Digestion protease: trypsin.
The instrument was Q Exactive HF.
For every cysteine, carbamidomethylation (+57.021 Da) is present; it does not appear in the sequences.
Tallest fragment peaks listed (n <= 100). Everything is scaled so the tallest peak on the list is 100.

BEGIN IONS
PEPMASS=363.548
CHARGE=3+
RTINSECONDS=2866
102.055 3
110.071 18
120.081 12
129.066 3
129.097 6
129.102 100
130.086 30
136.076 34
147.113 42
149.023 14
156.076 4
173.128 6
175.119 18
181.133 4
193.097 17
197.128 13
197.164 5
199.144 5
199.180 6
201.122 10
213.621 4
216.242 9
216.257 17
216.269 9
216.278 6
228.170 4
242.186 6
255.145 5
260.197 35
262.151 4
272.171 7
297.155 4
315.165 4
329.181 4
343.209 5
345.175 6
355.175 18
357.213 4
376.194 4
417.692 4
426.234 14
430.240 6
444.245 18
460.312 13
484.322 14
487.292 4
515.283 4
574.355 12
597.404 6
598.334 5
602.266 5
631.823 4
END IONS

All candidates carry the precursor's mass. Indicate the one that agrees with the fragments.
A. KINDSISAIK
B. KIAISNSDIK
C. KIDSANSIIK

It's C: KIDSANSIIK.

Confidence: 0.99
Peak labels:
- 129.102: y_1-H2O
- 147.113: y_1
- 260.197: y_2
- 130.086: y_1-NH3
- 444.245: b_4
- 426.234: b_4-H2O
- 460.312: y_4
- 574.355: y_5
- 242.186: b_2
- 515.283: b_5
- 213.621: b_4-H2O²⁺
- 357.213: b_3
- 315.165: b_6²⁺